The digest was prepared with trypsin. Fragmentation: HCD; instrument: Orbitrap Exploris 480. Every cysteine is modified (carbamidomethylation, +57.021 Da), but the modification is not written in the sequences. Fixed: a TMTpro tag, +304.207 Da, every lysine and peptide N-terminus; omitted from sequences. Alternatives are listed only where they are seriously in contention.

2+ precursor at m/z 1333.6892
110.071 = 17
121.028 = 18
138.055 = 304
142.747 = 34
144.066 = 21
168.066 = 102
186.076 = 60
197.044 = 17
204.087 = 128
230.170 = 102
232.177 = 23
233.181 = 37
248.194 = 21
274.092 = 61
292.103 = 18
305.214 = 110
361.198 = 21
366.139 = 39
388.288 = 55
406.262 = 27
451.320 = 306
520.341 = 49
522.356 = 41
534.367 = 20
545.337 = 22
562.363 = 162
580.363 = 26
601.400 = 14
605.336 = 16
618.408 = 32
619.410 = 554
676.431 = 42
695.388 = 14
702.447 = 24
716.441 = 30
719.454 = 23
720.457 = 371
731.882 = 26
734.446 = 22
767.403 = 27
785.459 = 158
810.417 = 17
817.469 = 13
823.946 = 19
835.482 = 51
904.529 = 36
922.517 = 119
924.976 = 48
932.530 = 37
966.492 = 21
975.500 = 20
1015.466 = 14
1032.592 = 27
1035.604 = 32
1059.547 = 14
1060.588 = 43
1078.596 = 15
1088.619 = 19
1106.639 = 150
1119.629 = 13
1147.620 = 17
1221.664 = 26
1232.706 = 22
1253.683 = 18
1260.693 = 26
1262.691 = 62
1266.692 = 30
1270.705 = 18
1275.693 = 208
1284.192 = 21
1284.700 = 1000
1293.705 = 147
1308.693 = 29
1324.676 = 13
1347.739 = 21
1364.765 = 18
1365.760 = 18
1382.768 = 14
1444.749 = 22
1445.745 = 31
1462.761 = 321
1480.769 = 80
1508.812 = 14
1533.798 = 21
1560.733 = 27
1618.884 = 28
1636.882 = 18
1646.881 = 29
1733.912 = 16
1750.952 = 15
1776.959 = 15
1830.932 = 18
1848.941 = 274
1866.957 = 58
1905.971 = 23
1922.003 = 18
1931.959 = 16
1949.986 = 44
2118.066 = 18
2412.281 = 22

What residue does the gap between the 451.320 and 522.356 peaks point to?
With a residue mass of 71.037, alanine (A) matches the gap of 71.036.

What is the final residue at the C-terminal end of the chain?
Lysine, symbol K.

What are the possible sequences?
* TRPGS[Phospho]FQSLSDALSDTPAK	probable
* TRPGSFQS[Phospho]LSDALSDTPAK	outside chance

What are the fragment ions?
ion	m/z
parent-H3PO4++	1284.700
y3	619.410
y4	720.457
b11-H3PO4	1462.761
y1	451.320
b15-H3PO4	1848.941
b2	562.363
b5-H3PO4	785.459
y8	1106.639
y6	922.517
cleaved tag	305.214
y5	835.482
b15-H3PO4++	924.976
b16-H3PO4	1949.986
b7-H3PO4	1060.588
y2	522.356
b6-H3PO4	932.530
y7	1035.604
b4	716.441
y10	1308.693
b13-H3PO4	1646.881
b11	1560.733
b12-H3PO4++	767.403
b1	406.262
y9	1221.664
b9-H3PO4	1260.693
b11-H3PO4++	731.882
y4-H2O	702.447
b2-NH3	545.337
b12-H3PO4	1533.798
b10-H3PO4	1347.739
a2	534.367
b16-H3PO4++	975.500
y8-H2O	1088.619
b13-H3PO4++	823.946
b18-H3PO4	2118.066
y13	1636.882
b8-H3PO4	1147.620
b14-H3PO4	1733.912
y3-H2O	601.400
b18-H3PO4++	1059.547
y12	1508.812
parent-H2O++	1324.676
y5-H2O	817.469

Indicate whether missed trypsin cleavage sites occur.
The peptide contains none.

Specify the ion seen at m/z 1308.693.
m/z: 1308.693 | Ion: y10 | Description: the last 10 residues (SDALSDTPAK), charge 1+

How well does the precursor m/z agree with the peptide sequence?
The m/z should be 1333.6878 in theory, so the error is +1.1 ppm.

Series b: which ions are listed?
b1, b2, b4 and b11.